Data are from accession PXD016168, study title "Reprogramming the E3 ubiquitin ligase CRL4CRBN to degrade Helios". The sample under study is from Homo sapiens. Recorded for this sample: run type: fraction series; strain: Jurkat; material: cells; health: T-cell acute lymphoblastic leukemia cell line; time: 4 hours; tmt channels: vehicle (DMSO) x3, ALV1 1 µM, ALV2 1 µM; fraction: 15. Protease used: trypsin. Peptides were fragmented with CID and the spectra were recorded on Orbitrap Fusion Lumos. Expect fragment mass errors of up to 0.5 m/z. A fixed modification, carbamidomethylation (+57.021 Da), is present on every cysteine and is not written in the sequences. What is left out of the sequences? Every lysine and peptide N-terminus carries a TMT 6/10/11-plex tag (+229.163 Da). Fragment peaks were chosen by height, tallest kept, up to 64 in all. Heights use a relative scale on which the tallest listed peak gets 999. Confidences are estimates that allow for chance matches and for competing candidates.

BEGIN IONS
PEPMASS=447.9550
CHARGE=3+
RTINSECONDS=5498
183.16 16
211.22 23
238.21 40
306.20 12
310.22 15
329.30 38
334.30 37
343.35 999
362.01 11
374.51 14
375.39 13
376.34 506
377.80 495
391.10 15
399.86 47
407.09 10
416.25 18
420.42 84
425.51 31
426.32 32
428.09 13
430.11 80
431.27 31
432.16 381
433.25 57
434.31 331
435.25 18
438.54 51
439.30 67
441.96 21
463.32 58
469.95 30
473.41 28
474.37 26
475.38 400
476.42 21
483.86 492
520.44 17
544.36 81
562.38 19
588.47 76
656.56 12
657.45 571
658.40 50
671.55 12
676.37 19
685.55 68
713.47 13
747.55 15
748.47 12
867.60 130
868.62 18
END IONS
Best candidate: QGELPLVK
Assignment confidence: 99%
Molecular formula: C56[13C]8H110N12[15N]2O16 | Calculated monoisotopic mass: 1340.8433 Da | Share of listed intensity explained: 77% | Order not shown by the fragments: Q1-E3
Matched peaks:
  238.21 y2^2
  329.30 b4^2
  343.35 y4^2
  376.34 y1
  377.80 b5^2
  399.86 y5^2
  425.51 b6-H2O^2
  434.31 b6^2
  475.38 y2
  476.42 y2 M+1
  483.86 b7^2
  544.36 b3
  588.47 y3
  657.45 b4
  658.40 b4 M+1
  685.55 y4
  867.60 b6
  868.62 b6 M+1